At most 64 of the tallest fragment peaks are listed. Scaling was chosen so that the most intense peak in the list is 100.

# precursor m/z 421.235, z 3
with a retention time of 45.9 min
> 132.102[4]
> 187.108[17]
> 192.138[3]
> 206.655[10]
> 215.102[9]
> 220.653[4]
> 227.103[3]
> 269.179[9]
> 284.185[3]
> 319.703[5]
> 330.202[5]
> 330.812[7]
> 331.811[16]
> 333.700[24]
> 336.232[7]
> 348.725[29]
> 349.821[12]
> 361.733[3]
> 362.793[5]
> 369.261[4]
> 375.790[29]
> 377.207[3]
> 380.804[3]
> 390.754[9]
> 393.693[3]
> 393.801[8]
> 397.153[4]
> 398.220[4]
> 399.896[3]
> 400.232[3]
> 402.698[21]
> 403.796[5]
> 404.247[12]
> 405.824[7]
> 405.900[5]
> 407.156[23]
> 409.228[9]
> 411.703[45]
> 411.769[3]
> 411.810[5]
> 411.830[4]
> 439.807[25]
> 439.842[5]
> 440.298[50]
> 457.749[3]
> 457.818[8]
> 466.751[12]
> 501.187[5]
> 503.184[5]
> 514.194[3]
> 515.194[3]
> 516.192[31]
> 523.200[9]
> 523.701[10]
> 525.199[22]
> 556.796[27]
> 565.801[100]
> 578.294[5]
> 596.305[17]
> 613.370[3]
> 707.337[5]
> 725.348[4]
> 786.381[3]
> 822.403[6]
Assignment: LRVAPEEHPTL (near certain)
Chemical formula: C56H92N16O17
Calculated monoisotopic mass: 1260.6826 Da
Precursor neutral mass: 1260.683 Da
Order not shown by the fragments: L1-V3, P9-T10
What each peak is: 132.10 (y1), 330.20 (y3), 596.31 (y5), 725.35 (y6), 822.40 (y7), 411.70 (y7^2), 369.26 (b3), 440.30 (b4), 220.65 (b4^2), 269.18 (b5^2), 333.70 (b6^2), 398.22 (b7^2), 466.75 (b8^2), 565.80 (b10^2), 578.29 (y5-H2O), 707.34 (y6-H2O), 402.70 (y7-H2O^2), 457.75 (b8-H2O^2), 556.80 (b10-H2O^2), 227.10 (internal PE)

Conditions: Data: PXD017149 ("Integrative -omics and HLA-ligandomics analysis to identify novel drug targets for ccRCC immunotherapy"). The material is from Homo sapiens. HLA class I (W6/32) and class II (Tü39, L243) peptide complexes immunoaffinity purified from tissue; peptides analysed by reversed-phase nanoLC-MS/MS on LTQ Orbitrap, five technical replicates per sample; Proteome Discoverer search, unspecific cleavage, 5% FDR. Protease treatment was omitted before the peptides were measured. Fragmentation: CID; instrument: LTQ Orbitrap.